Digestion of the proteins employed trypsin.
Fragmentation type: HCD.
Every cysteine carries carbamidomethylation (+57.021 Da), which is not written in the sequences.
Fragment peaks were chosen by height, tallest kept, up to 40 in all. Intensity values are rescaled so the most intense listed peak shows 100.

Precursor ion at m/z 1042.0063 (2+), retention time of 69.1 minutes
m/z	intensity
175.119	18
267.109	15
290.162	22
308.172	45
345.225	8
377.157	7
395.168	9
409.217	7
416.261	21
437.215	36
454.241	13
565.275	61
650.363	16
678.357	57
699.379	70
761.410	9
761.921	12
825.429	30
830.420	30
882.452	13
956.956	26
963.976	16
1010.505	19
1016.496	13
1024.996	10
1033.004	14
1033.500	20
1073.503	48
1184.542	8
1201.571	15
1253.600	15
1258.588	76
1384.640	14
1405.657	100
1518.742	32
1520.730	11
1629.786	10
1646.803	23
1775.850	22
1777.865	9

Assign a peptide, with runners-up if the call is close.
GLHEQIFGQGGEMPGEAAVR
Probability: 0.99

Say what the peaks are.
y_1 175.12
internal HE 267.11
b_3-18 290.16
b_3 308.17
y_3 345.23
internal HEQ-18 377.16
internal HEQ 395.17
y_4 416.26
b_4 437.22
b_5 565.28
a_6 650.36
b_6 678.36
y_7 699.38
b_7 825.43
y_8 830.42
b_8 882.45
y_18(2+) 956.96
b_9 1010.51
y_10 1016.50
precursor-18(2+) 1033.00
precursor-17(2+) 1033.50
y_11 1073.50
y_12-17 1184.54
y_12 1201.57
b_12 1253.60
y_13 1258.59
b_13 1384.64
y_14 1405.66
y_15 1518.74
y_16-17 1629.79
y_16 1646.80
y_17 1775.85

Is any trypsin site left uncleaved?
Count: 0.

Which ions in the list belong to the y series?
y1, y3, y4, y7, y8, y10, y11, y12, y13, y14, y15, y16, y17 and y18.

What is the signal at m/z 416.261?
Identity of m/z 416.261: y_4 - the last 4 residues (AAVR), charge 1+.